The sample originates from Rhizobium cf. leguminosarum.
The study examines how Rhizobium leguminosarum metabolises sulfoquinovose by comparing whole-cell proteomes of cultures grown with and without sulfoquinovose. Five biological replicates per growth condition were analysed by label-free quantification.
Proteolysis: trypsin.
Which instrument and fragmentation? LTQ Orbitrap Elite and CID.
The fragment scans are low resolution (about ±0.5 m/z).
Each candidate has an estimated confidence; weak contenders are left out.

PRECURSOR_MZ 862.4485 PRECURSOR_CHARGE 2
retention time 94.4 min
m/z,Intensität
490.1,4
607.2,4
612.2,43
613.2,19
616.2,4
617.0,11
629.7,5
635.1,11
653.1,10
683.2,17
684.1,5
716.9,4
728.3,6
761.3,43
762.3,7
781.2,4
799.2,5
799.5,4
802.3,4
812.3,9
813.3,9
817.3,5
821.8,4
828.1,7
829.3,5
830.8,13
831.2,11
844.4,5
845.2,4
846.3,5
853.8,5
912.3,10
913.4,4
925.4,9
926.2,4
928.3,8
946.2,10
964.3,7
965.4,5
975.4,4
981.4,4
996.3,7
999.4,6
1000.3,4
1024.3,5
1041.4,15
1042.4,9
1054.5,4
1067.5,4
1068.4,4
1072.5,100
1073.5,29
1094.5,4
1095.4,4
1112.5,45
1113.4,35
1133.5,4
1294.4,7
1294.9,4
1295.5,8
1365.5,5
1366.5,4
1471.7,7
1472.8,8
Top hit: LTAEEIAALEAPYVPH [85%]
Mods: none | Precursor mass error: -0.2 ppm | Bond coverage: 7 of 15 | Termini: one end was not made by the enzyme | Order taken from the database: L1-I6, P12-V14, P15-H16
Assigned peaks: 612.2 is y5, 613.2 is y5 isotope, 683.2 is y6, 684.1 is y6 isotope, 728.3 is b7, 799.2 is b8, 812.3 is y7, 912.3 is b9, 913.4 is b9 isotope, 925.4 is y8, 926.2 is y8 isotope, 1041.4 is b10, 1042.4 is b10 isotope, 1067.5 is y10, 1094.5 is b11-H2O, 1112.5 is b11, 1113.4 is b11 isotope, 1471.7 is b14